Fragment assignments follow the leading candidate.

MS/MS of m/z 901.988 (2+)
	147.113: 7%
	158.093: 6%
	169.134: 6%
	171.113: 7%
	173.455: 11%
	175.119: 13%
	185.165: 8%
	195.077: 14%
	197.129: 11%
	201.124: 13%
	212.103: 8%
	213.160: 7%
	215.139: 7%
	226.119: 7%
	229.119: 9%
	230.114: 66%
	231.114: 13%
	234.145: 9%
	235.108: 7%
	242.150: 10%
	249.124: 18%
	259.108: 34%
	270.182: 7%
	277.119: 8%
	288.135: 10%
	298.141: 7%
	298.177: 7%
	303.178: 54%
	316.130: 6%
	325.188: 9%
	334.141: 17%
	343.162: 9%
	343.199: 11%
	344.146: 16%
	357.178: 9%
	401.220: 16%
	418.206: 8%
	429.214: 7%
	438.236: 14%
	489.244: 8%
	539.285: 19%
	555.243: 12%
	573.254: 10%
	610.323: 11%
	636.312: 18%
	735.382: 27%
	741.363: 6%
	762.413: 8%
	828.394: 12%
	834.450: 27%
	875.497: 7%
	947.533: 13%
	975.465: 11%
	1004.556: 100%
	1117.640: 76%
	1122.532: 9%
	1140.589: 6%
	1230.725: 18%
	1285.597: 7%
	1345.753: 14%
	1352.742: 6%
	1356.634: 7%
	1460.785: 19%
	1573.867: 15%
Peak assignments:
y1 +R 175.12
y3 +AG 303.18
y4 +D 418.21
y5 +A 489.24
y6 +F 636.31
y7 +V 735.38
y8 +V 834.45
y9 +L 947.53
y10 +G 1004.56
y11 +I 1117.64
y12 +I 1230.73
y13 +D 1345.75
y14 +N(+0.98) 1460.79
y15 +L 1573.87
b2 +TQ 230.11
b3 +L 343.20
b5 +N(+0.98)D 573.25
y1-NH3 158.09
b2-H2O 212.10
b3-H2O 325.19
b5-H2O 555.24
internal IG 171.11
internal LV-CO 185.17
internal LN(+0.98)-CO 201.12
internal LV 213.16
internal LN(+0.98) 229.12
internal QL 242.15
internal GLV 270.18
internal FAD 334.14
internal LN(+0.98)D 344.15
internal QLN(+0.98) 357.18
Likeliest peptide: TQLN(+0.98)DIIGLVVFADAGR
Assignment confidence: 0.50
Competing matches: TQLN(+0.98)DIIGIVVFADAGR (0.50)
The sequence fits with Ile and with Leu.

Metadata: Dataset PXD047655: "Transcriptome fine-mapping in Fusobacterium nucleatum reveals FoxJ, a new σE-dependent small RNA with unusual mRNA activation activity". Sample organism: Fusobacterium nucleatum subsp. nucleatum ATCC 23726. Conditions of this sample: strain: ATCC 23726; material: cells; genome: NZ_CP028109.1. Digested with trypsin. Setup: Orbitrap Fusion, HCD.